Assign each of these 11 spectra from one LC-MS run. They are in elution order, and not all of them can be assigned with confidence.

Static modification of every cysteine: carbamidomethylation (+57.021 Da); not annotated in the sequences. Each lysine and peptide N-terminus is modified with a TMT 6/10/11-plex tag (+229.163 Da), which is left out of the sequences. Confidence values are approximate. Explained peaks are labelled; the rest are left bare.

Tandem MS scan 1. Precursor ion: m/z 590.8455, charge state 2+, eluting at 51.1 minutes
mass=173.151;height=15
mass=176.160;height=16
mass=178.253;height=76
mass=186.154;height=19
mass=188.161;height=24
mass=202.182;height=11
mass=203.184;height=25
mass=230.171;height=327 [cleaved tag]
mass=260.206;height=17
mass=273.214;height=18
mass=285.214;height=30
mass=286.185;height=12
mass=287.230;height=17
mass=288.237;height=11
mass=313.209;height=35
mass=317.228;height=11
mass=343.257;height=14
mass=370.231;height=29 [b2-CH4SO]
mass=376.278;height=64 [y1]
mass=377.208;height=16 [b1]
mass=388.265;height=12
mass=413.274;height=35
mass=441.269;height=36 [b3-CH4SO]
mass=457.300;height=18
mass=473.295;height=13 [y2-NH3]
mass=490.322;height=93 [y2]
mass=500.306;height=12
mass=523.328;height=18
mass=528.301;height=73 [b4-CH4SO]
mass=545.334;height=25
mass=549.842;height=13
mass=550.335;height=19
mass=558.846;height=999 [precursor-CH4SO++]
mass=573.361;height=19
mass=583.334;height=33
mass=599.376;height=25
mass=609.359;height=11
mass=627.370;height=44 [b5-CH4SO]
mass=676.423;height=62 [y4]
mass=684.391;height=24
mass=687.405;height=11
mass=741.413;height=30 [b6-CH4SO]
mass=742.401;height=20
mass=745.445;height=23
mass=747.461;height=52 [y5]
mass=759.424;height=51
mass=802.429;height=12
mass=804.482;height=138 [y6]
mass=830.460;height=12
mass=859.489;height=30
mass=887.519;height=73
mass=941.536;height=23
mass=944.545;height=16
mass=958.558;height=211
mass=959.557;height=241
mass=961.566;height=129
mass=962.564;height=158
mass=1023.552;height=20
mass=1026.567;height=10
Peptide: M(ox)GASVNK
How sure: 0.90
Close rivals: -
Bonds covered: 5 of 6 | Order not fixed by the main ion series: S4-V5

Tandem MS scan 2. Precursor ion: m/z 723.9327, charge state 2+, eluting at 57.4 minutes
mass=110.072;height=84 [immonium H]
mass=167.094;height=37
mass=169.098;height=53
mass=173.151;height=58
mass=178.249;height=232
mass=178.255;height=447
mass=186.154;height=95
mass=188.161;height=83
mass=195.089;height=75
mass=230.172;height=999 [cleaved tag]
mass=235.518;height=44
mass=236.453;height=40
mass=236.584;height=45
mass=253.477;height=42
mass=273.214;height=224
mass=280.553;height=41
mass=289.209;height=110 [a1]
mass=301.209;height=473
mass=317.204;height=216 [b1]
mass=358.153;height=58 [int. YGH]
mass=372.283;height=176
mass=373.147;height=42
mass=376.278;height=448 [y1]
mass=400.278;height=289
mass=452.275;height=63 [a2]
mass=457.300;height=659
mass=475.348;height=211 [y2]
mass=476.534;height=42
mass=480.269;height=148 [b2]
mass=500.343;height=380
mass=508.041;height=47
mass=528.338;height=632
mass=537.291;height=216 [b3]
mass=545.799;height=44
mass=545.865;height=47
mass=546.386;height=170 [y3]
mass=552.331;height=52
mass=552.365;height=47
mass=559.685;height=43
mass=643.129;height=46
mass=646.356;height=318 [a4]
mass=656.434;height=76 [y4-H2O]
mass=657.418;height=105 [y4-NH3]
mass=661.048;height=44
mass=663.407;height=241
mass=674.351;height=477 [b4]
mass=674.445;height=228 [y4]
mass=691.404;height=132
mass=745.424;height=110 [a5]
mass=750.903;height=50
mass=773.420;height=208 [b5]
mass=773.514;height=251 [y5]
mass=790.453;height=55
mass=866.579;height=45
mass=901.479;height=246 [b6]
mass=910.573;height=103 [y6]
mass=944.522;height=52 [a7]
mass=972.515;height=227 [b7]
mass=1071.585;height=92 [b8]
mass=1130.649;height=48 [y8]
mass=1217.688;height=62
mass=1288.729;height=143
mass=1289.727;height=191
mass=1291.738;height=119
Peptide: SYGHVQAVK
How sure: 0.99
Close rivals: -
Bonds covered: 8 of 8 | Order not fixed by the main ion series: none

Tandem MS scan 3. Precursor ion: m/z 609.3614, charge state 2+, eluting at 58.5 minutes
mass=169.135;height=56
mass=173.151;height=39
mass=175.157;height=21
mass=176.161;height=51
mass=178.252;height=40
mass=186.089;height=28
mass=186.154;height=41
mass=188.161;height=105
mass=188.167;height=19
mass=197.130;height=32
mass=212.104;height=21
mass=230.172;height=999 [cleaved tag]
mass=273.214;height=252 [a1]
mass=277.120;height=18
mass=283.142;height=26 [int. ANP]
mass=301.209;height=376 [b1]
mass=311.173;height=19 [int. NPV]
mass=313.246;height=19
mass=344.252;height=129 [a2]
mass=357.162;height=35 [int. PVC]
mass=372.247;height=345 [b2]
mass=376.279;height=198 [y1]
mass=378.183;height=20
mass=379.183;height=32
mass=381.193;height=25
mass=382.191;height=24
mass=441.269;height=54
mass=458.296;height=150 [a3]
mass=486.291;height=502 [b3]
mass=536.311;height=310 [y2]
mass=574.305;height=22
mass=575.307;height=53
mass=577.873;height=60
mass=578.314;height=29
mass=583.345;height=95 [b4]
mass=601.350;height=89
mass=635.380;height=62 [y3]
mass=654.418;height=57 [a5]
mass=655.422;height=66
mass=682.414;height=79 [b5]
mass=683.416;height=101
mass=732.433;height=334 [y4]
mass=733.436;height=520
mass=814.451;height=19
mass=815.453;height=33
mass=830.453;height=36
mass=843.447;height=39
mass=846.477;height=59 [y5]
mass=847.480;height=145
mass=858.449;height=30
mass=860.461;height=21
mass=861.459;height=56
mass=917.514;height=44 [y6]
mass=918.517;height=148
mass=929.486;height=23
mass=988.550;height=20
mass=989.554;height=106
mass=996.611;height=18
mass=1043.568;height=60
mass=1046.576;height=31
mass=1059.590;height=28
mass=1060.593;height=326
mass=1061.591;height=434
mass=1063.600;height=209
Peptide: AANPVCK
How sure: 0.99
Close rivals: -
Bonds covered: 6 of 6 | Order not fixed by the main ion series: none

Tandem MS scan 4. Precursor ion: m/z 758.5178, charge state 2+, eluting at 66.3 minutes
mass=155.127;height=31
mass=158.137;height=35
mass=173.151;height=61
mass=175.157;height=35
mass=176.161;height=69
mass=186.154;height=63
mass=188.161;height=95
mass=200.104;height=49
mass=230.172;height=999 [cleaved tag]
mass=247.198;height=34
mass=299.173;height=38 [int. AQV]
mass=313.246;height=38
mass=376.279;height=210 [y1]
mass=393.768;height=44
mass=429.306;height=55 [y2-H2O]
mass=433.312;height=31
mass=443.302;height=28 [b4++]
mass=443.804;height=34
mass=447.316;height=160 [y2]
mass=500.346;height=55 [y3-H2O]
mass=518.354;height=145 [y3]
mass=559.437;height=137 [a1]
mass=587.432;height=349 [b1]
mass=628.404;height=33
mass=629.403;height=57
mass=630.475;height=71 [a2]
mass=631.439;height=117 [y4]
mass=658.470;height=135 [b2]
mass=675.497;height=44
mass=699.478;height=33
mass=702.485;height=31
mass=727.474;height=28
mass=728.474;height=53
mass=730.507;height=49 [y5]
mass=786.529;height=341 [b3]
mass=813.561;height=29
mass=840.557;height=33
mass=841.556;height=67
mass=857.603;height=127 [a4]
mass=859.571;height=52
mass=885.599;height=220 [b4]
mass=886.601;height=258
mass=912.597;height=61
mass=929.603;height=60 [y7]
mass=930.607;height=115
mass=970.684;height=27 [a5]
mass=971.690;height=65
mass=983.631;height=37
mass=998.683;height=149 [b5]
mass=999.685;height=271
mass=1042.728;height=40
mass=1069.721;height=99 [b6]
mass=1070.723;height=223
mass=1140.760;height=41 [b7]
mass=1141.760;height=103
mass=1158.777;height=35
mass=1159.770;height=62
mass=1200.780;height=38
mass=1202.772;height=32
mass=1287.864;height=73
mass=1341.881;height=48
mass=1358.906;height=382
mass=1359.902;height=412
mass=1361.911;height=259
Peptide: KAQVLAAK
How sure: 0.99
Close rivals: -
Bonds covered: 7 of 7 | Order not fixed by the main ion series: none

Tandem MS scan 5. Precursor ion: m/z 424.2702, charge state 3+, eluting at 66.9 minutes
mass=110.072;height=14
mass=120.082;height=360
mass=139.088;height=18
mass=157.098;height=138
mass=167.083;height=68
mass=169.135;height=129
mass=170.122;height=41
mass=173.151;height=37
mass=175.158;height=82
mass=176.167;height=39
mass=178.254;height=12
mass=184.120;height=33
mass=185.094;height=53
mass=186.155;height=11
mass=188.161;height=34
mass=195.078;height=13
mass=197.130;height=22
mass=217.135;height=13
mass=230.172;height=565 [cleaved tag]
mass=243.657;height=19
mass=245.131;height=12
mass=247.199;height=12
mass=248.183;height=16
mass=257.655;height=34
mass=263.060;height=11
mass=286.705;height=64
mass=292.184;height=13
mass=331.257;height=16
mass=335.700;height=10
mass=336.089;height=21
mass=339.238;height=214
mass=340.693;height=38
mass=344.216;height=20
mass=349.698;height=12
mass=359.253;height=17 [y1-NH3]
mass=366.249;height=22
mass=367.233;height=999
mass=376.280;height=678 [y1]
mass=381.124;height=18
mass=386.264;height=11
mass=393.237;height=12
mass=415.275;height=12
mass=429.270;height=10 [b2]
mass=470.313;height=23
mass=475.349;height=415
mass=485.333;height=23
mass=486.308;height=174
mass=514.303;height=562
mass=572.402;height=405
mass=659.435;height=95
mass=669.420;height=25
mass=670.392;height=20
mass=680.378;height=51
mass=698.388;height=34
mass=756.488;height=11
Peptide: AQVNVPGK
How sure: 0.35
Close rivals: HFPSPVK isolated at M+1 [0.30]
The evidence is split between these peptides.

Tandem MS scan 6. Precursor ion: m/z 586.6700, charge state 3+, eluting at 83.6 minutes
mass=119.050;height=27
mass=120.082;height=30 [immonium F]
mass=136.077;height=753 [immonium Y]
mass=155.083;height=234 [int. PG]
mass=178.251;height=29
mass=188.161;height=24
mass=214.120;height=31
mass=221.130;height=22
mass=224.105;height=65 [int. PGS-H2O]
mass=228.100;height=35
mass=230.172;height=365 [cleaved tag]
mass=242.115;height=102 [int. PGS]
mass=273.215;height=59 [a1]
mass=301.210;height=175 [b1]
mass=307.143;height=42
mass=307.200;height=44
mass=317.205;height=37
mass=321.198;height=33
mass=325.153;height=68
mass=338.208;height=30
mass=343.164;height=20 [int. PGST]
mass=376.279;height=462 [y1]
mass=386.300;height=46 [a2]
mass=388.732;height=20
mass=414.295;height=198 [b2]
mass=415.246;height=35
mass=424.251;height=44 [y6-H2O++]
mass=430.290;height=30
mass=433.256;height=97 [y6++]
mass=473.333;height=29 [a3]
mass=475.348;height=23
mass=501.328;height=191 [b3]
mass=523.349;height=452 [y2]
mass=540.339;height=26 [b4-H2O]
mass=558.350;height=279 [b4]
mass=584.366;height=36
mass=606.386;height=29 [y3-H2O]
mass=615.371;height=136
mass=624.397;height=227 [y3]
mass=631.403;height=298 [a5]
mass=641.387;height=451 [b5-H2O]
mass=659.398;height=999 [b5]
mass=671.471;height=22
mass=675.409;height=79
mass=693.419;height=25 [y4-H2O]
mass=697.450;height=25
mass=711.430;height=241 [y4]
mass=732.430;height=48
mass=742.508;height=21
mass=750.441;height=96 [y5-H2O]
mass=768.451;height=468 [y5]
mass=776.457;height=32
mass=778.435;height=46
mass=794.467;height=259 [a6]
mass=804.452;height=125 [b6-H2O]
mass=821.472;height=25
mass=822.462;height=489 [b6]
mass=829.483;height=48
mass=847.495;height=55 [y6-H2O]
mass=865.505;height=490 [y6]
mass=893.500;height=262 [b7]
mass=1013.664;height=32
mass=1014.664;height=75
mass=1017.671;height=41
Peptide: ALSGTYAPGSTFK
How sure: 0.99
Close rivals: -
Bonds covered: 12 of 12 | Order not fixed by the main ion series: none

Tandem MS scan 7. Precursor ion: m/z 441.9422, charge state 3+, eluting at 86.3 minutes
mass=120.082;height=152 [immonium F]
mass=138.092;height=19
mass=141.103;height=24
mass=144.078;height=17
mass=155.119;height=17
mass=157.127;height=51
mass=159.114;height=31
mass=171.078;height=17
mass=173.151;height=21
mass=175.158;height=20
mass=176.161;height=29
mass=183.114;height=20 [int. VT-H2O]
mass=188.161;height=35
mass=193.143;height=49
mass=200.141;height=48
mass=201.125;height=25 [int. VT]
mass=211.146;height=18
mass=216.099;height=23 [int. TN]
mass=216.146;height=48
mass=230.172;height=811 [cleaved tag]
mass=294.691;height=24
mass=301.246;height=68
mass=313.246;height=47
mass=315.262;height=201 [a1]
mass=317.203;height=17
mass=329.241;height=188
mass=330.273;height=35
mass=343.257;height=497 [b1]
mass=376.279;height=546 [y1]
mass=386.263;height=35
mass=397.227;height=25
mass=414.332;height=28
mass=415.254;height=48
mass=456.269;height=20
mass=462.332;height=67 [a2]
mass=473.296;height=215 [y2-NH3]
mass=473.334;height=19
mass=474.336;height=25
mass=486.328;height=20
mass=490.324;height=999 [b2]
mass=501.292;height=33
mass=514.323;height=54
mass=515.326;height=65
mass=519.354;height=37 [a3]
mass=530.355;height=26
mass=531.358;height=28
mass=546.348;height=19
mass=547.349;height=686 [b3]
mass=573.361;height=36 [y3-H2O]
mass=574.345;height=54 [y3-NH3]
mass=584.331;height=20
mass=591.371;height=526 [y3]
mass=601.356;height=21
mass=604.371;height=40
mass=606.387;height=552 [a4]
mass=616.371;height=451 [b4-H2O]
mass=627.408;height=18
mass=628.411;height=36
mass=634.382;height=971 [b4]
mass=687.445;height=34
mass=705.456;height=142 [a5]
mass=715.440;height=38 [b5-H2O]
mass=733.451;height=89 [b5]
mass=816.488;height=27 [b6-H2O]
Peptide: LFGSVTNK
How sure: 0.99
Close rivals: -
Bonds covered: 6 of 7 | Order not fixed by the main ion series: T6-N7

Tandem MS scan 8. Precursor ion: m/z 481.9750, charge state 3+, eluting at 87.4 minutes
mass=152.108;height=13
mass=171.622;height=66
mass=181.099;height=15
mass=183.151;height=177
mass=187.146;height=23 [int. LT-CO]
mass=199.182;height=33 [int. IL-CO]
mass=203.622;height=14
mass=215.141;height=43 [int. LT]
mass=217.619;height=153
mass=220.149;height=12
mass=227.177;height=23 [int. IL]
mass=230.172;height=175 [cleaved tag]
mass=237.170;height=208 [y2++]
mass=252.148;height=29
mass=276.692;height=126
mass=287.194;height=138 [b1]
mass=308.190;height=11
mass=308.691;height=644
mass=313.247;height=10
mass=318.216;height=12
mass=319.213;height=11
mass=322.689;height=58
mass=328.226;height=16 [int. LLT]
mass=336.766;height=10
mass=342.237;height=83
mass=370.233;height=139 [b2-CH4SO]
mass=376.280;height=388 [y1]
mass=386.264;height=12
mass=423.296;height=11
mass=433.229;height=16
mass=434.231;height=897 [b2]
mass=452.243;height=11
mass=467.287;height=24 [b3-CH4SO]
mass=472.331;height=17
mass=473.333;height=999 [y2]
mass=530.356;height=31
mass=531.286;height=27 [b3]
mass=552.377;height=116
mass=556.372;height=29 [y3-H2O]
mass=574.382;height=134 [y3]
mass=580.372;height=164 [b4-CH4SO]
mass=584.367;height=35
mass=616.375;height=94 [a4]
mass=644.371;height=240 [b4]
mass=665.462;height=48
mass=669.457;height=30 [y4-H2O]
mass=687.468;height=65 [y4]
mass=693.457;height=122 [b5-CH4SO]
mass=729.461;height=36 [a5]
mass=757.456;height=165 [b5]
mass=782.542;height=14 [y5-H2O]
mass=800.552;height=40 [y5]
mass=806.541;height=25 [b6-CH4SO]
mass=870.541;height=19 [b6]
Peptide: GM(ox)PILLTPK
How sure: 0.99
Close rivals: -
Bonds covered: 8 of 8 | Order not fixed by the main ion series: none

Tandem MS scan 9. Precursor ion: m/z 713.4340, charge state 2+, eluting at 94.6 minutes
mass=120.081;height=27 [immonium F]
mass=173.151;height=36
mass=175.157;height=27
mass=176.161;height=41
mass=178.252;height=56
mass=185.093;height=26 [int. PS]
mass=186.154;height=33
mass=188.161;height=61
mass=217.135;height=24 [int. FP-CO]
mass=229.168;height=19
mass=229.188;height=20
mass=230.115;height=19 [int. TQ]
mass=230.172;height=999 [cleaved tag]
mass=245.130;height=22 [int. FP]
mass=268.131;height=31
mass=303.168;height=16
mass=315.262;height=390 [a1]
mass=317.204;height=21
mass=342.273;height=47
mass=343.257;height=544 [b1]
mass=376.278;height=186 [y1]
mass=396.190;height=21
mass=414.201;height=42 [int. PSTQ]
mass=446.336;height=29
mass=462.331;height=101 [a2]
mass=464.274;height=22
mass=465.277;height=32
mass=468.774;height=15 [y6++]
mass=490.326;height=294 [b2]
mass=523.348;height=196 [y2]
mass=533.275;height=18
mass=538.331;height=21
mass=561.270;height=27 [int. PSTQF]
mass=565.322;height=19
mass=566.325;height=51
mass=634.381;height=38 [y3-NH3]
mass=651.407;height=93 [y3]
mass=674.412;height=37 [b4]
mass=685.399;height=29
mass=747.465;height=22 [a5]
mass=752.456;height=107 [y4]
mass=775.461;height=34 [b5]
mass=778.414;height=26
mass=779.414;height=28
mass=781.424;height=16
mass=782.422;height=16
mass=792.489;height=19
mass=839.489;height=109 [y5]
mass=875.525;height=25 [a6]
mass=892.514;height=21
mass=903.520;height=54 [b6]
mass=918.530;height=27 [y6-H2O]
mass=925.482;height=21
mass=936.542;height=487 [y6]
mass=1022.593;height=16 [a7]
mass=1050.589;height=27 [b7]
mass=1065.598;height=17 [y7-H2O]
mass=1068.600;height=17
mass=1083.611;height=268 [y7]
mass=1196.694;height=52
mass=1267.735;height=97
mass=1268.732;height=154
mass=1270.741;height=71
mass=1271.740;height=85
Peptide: IFPSTQFK
How sure: 0.99
Close rivals: -
Bonds covered: 7 of 7 | Order not fixed by the main ion series: none

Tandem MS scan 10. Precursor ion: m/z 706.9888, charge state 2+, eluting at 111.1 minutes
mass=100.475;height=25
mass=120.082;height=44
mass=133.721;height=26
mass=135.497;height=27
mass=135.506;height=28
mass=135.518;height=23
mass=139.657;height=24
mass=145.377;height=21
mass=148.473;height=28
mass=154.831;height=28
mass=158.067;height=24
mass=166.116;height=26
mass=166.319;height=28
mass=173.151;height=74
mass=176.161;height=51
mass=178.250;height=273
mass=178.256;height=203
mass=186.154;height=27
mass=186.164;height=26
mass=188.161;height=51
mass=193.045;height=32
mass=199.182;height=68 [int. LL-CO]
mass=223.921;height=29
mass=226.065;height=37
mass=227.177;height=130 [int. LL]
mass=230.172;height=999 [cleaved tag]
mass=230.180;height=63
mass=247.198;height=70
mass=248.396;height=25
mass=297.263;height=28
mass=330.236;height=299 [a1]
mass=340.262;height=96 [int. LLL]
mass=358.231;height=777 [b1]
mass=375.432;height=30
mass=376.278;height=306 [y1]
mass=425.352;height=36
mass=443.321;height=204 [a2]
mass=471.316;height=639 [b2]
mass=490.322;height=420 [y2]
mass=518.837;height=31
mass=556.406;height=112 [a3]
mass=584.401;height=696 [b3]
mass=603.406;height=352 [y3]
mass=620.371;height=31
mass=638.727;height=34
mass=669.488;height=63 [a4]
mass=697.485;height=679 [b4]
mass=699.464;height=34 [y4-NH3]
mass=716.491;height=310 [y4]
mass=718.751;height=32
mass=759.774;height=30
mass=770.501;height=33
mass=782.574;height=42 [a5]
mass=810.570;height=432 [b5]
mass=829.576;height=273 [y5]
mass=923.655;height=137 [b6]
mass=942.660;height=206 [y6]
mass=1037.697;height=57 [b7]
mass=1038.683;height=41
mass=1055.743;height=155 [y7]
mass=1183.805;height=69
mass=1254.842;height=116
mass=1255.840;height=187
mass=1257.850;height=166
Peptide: QLLLLINK
How sure: 0.99
Close rivals: -
Bonds covered: 7 of 7 | Order not fixed by the main ion series: none

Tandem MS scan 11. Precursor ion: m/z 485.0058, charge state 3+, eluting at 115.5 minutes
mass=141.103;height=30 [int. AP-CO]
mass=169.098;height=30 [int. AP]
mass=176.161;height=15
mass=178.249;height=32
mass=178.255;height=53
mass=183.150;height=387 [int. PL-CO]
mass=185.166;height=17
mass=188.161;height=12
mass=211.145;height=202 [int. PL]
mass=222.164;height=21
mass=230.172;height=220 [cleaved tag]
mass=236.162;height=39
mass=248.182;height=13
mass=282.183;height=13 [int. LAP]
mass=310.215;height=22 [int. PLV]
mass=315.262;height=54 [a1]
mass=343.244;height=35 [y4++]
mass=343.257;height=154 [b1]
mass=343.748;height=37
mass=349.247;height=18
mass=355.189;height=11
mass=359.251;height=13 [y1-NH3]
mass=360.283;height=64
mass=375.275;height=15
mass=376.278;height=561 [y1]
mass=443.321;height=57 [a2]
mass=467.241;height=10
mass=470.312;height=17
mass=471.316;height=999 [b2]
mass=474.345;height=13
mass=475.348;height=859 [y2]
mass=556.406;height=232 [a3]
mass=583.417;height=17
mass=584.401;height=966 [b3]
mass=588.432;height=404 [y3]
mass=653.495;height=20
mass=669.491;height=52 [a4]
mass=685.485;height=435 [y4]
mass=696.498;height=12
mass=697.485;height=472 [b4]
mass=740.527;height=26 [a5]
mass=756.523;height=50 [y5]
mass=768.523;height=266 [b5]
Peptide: LQILAPLVK
How sure: 0.99
Close rivals: -
Bonds covered: 8 of 8 | Order not fixed by the main ion series: none

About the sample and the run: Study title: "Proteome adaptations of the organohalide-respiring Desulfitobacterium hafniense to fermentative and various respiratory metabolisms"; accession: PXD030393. This one is from Desulfitobacterium hafniense DCB-2. Protein digestion was performed with trypsin. Recorded with HCD fragmentation (instrument: Orbitrap Fusion Lumos).